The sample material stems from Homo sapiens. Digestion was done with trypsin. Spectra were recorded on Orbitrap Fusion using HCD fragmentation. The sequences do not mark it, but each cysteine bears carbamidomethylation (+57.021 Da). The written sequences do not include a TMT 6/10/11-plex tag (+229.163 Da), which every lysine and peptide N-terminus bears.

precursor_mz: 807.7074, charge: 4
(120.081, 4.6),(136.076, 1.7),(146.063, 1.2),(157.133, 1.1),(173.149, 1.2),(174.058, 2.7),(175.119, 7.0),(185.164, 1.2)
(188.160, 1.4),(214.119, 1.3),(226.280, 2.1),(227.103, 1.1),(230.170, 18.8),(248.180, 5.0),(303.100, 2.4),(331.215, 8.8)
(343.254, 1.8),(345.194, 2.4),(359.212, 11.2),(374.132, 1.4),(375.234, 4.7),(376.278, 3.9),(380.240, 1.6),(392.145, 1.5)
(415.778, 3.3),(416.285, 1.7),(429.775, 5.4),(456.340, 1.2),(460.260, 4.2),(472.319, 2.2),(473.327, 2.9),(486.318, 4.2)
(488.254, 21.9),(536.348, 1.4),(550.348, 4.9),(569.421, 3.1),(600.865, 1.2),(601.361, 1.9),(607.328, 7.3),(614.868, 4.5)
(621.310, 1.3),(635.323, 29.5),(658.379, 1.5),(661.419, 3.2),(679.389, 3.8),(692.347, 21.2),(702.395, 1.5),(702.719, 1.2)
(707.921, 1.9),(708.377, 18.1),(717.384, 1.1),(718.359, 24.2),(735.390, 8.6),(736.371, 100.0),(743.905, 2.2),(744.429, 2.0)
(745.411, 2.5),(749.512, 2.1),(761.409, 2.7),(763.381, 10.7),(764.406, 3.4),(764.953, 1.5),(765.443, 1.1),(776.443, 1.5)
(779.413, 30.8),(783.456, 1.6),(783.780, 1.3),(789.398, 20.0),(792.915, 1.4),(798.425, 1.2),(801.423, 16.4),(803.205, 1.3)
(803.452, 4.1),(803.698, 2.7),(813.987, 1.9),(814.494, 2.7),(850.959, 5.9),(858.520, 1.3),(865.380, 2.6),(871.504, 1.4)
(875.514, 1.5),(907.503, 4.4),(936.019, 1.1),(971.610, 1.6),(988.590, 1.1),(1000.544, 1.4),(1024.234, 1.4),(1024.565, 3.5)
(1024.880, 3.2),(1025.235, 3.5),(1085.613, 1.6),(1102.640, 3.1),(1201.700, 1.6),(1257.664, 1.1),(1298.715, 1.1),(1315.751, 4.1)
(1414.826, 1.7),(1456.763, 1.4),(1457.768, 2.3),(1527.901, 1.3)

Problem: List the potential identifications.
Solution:
1. DKGVLQEEEDVLVNVNLVDKER [secure]

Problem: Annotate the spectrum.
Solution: 175.119: y1; 230.170: tag ion; 331.215: y3²⁺; 345.194: b1; 380.240: b3²⁺; 429.775: b4²⁺; 486.318: b5²⁺; 550.348: b6²⁺; 601.361: y8²⁺; 614.868: b7²⁺; 658.379: y9²⁺; 661.419: y3; 679.389: b8²⁺; 707.921: y10²⁺; 735.390: b9-NH3²⁺; 743.905: b9²⁺; 776.443: y4; 792.915: b10-NH3²⁺; 801.423: b10²⁺; 803.205: precursor-H2O⁴⁺; 803.452: precursor-NH3⁴⁺; 803.698: precursor-NH3⁴⁺ isotope; 813.987: y12²⁺; 814.494: y12²⁺ isotope; 850.959: b11²⁺; 871.504: y13²⁺; 875.514: y5; 907.503: b12²⁺; 936.019: y14²⁺; 988.590: y6; 1000.544: y15²⁺; 1085.613: y7-NH3; 1102.640: y7; 1201.700: y8; 1298.715: y9-NH3; 1315.751: y9; 1414.826: y10; 1527.901: y11

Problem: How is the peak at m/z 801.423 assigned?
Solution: Ion b10²⁺ is the peak at m/z 801.423: the first 10 residues (DKGVLQEEED), charge 2+.

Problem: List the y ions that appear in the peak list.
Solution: y1, y3, y4, y5, y6, y7, y8, y9, y10, y11, y12, y13, y14 and y15.

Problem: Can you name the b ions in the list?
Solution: b1, b3, b4, b5, b6, b7, b8, b9, b10, b11 and b12.